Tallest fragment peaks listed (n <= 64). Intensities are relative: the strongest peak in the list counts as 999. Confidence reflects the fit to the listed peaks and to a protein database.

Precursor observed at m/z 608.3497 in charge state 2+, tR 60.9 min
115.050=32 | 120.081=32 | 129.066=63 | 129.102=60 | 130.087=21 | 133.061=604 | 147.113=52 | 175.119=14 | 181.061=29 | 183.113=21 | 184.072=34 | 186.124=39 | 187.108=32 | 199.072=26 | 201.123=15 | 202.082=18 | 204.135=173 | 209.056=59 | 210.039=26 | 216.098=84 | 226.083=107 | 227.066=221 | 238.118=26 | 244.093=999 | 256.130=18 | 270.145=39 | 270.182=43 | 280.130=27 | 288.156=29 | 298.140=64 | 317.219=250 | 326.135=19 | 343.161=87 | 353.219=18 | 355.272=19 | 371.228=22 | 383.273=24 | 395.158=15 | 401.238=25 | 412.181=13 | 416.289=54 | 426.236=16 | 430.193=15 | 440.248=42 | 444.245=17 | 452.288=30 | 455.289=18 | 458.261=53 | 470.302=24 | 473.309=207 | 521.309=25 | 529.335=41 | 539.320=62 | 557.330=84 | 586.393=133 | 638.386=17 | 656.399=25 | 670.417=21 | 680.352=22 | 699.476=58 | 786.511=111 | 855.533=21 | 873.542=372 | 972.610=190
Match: DQVSSLLGVLGK
Confidence: 0.99
Elemental formula: C53H94N14O18; Monoisotopic mass: 1214.6871 Da; Share of listed intensity explained: 68%; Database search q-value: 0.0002; Residues whose order the peaks leave open: D1-Q2
Matched peaks:
147.113	y1
204.135	y2
317.219	y3
416.289	y4
473.309	y5
586.393	y6
699.476	y7
786.511	y8
873.542	y9
972.610	y10
244.093	b2
343.161	b3
430.193	b4
129.102	y1-H2O
130.087	y1-NH3
186.124	y2-H2O
187.108	y2-NH3
855.533	y9-H2O
226.083	b2-H2O
227.066	b2-NH3
326.135	b3-NH3
412.181	b4-H2O
216.098	a2
183.113	internal-SL-H2O
201.123	internal-SL
270.145	internal-SSL-H2O
270.182	internal-LGV
288.156	internal-SSL
371.228	internal-SLLG
401.238	internal-SSLL

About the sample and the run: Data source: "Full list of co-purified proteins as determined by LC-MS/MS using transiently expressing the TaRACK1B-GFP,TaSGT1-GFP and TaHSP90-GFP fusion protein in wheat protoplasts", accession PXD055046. The sample material stems from Triticum aestivum. Conditions of this sample: material: protoplasts; genotype: transient expression of TaSGT1-GFP; treatment: bait TaSGT1-GFP; time: 16 h after transfection; extract: immunoprecipitation eluate. The proteins had been digested by trypsin. Acquired with HCD fragmentation.